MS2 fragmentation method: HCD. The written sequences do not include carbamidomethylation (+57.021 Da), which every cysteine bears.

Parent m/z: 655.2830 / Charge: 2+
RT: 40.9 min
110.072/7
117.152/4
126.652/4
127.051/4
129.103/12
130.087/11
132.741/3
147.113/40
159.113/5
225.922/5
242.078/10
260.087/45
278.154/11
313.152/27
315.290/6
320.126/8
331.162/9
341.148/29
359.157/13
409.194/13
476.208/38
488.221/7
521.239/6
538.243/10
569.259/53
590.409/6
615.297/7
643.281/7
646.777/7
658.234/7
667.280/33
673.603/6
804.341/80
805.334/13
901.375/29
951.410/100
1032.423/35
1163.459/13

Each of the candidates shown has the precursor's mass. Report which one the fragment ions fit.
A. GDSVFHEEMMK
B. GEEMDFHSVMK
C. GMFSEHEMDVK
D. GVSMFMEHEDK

A fits best.

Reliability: 99%
Fragment annotation:
110.072: Imm-H
129.103: y1-H2O
130.087: y1-NH3
147.113: y1
242.078: b3-H2O
260.087: b3
278.154: y2
331.162: a4
341.148: b4-H2O
359.157: b4
409.194: y3
476.208: y7^2
488.221: b5-H2O
538.243: y4
569.259: y9^2
643.281: b6
646.777: precursor-NH3^2
667.280: y5
804.341: y6
901.375: b8
951.410: y7
1032.423: b9
1163.459: b10